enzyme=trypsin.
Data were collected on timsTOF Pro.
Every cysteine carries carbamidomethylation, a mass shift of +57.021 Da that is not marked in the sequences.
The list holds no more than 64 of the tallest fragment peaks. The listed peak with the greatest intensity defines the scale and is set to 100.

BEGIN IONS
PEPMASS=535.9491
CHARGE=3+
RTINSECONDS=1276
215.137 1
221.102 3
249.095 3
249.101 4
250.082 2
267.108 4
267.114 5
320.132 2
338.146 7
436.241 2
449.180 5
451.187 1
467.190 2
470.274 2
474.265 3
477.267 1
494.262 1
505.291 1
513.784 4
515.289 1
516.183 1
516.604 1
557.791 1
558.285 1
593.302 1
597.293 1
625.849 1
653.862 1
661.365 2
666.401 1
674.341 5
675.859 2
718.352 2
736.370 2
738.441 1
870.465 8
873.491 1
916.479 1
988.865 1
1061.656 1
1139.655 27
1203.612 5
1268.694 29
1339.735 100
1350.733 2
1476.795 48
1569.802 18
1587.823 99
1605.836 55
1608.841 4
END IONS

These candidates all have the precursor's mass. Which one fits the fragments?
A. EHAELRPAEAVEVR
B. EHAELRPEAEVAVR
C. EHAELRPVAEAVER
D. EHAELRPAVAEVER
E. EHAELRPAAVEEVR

Final answer: C, EHAELRPVAEAVER.

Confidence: secure, 99%
Peaks accounted for: [(474.265, "y(4)"), (674.341, "y(6)"), (870.465, "y(8)"), (513.784, "y(9)++"), (1139.655, "y(10)"), (1268.694, "y(11)"), (1339.735, "y(12)"), (1476.795, "y(13)"), (267.108, "b(2)"), (338.146, "b(3)"), (467.190, "b(4)"), (736.370, "b(6)"), (1203.612, "b(11)"), (625.849, "y(11)-H2O++"), (661.365, "y(12)-H2O++"), (249.101, "b(2)-H2O"), (320.132, "b(3)-H2O"), (449.180, "b(4)-H2O"), (718.352, "b(6)-H2O"), (557.791, "b(10)-H2O++"), (558.285, "b(10)-NH3++"), (593.302, "b(11)-H2O++"), (1605.836, "p"), (470.274, "internal-AELR")]